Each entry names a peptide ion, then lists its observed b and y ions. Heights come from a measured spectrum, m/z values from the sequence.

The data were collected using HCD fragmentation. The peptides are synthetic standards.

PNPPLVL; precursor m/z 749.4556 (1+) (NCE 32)
```text
212.10, 13 "b2"
231.17, 1 "y2"
309.16, 2 "b3"
406.21, 2 "b4"
441.31, 5 "y4"
519.29, 3 "b5"
538.36, 100 "y5"
618.36, 5 "b6"
652.40, 1 "y6"
```

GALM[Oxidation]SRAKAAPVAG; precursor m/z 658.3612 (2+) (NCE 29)
```text
129.07, 3 "b2"
147.08, 4 "y2"
242.15, 15 "b3"
246.14, 4 "y3"
343.20, 100 "y4"
389.19, 6 "b4"
414.23, 20 "y5"
416.23, 1 "b8^2"
451.75, 7 "b9^2"
485.27, 4 "y6"
487.27, 27 "b10^2"
535.79, 29 "b11^2"
537.79, 3 "y11^2"
585.33, 99 "b12^2"
594.33, 8 "y12^2"
613.37, 5 "y7"
620.85, 70 "b13^2"
629.85, 4 "y13^2"
632.32, 7 "b6"
684.40, 2 "y8"
703.36, 7 "b7"
831.45, 16 "b8"
840.51, 1 "y9"
902.49, 17 "b9"
927.54, 4 "y10"
973.52, 83 "b10"
1074.57, 2 "y11"
```

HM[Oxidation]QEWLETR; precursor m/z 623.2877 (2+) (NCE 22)
```text
175.12, 8 "y1"
276.17, 94 "y2"
285.10, 74 "b2"
405.21, 12 "y3"
413.16, 8 "b3"
518.29, 11 "y4"
542.20, 19 "b4"
554.76, 100 "y8^2"
704.37, 27 "y5"
728.28, 7 "b5"
833.42, 17 "y6"
841.37, 9 "b6"
961.47, 72 "y7"
970.41, 50 "b7"
1071.46, 4 "b8"
1108.51, 39 "y8"
```

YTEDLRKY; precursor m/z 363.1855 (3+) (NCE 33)
```text
182.08, 72 "y1"
290.18, 28 "y4^2"
310.18, 17 "y2"
347.70, 22 "y5^2"
412.22, 33 "y6^2"
462.74, 17 "y7^2"
466.28, 22 "y3"
579.36, 100 "y4"
694.39, 100 "y5"
823.43, 33 "y6"
```

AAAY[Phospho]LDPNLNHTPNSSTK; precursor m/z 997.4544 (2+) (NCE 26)
```text
214.12, 7 "b3"
248.16, 3 "y2"
335.19, 7 "y3"
422.22, 7 "y4"
457.15, 29 "b4"
570.23, 17 "b5"
633.32, 39 "y6"
655.33, 32 "y12^2"
685.26, 94 "b6"
712.84, 3 "y13^2"
734.37, 19 "y7"
769.38, 11 "y14^2"
871.43, 12 "y8"
890.90, 13 "y15^2"
896.35, 3 "b8"
926.42, 19 "y16^2"
985.47, 13 "y9"
1009.44, 6 "b9"
1098.55, 7 "y10"
1260.54, 9 "b11"
1309.65, 100 "y12"
1361.59, 10 "b12"
1424.68, 18 "y13"
1537.76, 7 "y14"
```